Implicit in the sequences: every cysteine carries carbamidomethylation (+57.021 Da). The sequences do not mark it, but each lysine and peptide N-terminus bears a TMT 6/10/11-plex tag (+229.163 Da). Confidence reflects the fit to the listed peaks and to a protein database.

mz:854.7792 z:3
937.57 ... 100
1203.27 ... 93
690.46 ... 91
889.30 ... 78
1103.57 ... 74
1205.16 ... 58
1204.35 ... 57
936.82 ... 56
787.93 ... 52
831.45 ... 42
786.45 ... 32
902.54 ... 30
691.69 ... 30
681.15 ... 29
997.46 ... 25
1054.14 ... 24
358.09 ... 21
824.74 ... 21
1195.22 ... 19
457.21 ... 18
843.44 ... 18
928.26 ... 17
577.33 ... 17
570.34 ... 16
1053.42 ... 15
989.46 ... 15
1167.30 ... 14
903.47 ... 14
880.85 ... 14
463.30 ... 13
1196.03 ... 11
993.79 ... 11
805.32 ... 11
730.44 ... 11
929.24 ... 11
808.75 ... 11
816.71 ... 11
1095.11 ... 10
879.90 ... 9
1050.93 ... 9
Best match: QVLSECREEVNSPDLNSK, 99%
Molecular formula: C101[13C]8H182N28[15N]2O38S
Theoretical neutral mass: 2561.3161 Da
Protein: AP-3 complex subunit delta (APL5, Q08951)
Organism: Saccharomyces cerevisiae
Measured neutral mass: 2561.316 Da
Explained peaks: 358.09: b1, 457.21: b2, 463.30: y2, 570.34: b3, 577.33: y3, 681.15: b9++, 690.46: y4, 730.44: b10++, 786.45: b5, 805.32: y5, 808.75: y12++, 879.90: b13++ or y13-H2O++, 889.30: y13++, 902.54: y6, 903.47: y6 M+1, 936.82: b14++, 989.46: y7, 993.79: b15++, 997.46: y15++, 1050.93: b16++, 1053.42: y16++, 1103.57: y8

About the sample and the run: The sample analysed here came from Saccharomyces cerevisiae. Sample details: run type: fraction series; method: TMT 2-plex, multinotch SPS-MS3, Orbitrap Fusion; fraction: super-fraction 9. The fragment scans are low resolution (about ±0.5 m/z).